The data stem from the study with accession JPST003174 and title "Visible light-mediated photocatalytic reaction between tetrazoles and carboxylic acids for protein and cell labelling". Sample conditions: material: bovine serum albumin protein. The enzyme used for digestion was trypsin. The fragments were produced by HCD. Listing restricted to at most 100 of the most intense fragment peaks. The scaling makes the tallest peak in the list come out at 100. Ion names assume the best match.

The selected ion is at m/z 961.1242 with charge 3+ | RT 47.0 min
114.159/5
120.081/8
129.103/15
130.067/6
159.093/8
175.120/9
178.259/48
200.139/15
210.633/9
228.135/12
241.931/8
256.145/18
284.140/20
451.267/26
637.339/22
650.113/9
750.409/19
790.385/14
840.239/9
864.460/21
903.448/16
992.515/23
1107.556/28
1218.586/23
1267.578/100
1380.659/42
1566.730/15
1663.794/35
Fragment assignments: 120.081 F immonium | 159.093 W immonium | 175.120 y_1+ | 200.139 a_2+ | 228.135 b_2+ | 256.145 int(PW-CO) | 284.140 int(PW) | 451.267 y_3+ | 637.339 y_5+ | 750.409 y_6+ | 790.385 b_7+ | 864.460 y_7+ | 903.448 b_8+ | 992.515 y_8+ | 1107.556 y_9+ | 1218.586 b_11+ | 1267.578 y_10+ | 1380.659 y_11+ | 1566.730 y_12+ | 1663.794 y_13+
Candidate sequences:
  NLKDGFDISNNPWIC(cam)DQNLADLYR, 99%
Calculated mass: 2880.3501 Da
Share of listed intensity explained: 81%
Bonds covered: 14 of 23
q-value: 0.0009
Protein: Leucine rich alpha-2-glycoprotein 1 (LRG1, A0AAA9TBW3)
Residues: 301-324
Protein's organism: Bos taurus
Residues the ladder does not order: N1-L2, K3-D7, S9-N11, A20-D21, L22-Y23